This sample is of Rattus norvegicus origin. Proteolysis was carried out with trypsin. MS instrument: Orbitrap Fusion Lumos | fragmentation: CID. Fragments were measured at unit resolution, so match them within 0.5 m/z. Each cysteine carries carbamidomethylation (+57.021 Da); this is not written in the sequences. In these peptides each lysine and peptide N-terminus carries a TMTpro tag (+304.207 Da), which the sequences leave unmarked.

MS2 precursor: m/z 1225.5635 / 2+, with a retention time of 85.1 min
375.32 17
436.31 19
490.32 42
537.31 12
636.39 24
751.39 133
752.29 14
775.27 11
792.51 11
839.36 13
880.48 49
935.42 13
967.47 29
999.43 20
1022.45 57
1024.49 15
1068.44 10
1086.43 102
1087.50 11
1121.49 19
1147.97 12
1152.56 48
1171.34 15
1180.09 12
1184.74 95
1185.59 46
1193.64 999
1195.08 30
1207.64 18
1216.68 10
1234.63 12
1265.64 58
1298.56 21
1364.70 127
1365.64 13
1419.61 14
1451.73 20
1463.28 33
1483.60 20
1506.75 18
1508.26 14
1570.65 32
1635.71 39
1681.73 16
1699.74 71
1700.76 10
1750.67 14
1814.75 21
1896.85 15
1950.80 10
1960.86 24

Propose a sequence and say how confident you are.
  MTVDESGQLVSCSM[+15.9949]DDTVR, 99%

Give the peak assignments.
490.32 [y4], 839.36 [y7], 999.43 [y8], 1086.43 [y9], 1298.56 [y11], 1570.65 [y14], 1699.74 [y15], 1814.75 [y16], 537.31 [b2], 636.39 [b3], 751.39 [b4], 880.48 [b5], 967.47 [b6], 1024.49 [b7], 1152.56 [b8], 1265.64 [b9], 1364.70 [b10], 1451.73 [b11], 1960.86 [b15], 1068.44 [y9-H2O], 1087.50 [y9 isotope], 1365.64 [b10 isotope], 1700.76 [y15 isotope]